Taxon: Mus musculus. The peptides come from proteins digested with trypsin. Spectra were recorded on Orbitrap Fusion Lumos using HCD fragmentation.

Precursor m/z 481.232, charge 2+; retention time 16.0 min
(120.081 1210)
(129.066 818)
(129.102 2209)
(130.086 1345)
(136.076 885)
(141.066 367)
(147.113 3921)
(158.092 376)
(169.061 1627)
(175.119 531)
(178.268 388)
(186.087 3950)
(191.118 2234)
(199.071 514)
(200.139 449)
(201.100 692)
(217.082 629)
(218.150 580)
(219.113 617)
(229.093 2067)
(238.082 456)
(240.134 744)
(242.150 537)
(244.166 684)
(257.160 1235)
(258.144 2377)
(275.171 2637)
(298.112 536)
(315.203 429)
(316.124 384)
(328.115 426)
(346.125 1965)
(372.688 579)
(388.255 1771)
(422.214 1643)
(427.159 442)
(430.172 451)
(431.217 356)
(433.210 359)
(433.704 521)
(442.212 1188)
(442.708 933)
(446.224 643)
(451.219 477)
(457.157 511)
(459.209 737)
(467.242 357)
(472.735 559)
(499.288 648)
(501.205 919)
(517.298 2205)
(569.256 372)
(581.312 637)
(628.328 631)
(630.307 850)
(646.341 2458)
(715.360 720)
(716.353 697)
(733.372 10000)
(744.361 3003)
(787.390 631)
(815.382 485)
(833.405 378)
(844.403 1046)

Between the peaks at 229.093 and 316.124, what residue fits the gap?
The interval measures 87.031 and matches serine (S), residue mass 87.032.

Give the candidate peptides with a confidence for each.
[+43.0058]-GQSEEIQK, probable

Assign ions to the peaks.
129.102 [y(1)-18], 130.086 [y(1)-17], 147.113 [y(1)], 199.071 [int(SE-18)], 201.100 [a(2)], 217.082 [int(SE)], 229.093 [b(2)], 242.150 [int(IQ)], 257.160 [y(2)-18], 258.144 [y(2)-17], 275.171 [y(2)], 298.112 [b(3)-18], 316.124 [b(3)], 328.115 [int(SEE-18)], 346.125 [int(SEE)], 388.255 [y(3)], 422.214 [y(7)-18^2], 427.159 [b(4)-18], 431.217 [y(7)^2], 459.209 [int(SEEI)], 499.288 [y(4)-18], 517.298 [y(4)], 628.328 [y(5)-18], 646.341 [y(5)], 715.360 [y(6)-18], 733.372 [y(6)], 844.403 [y(7)-17]

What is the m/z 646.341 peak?
m/z 646.341 is labelled y(5), which refers to the last 5 residues (EEIQK), charge 1+.

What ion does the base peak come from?
Peak at m/z 733.372, assigned y(6): the last 6 residues (SEEIQK), charge 1+.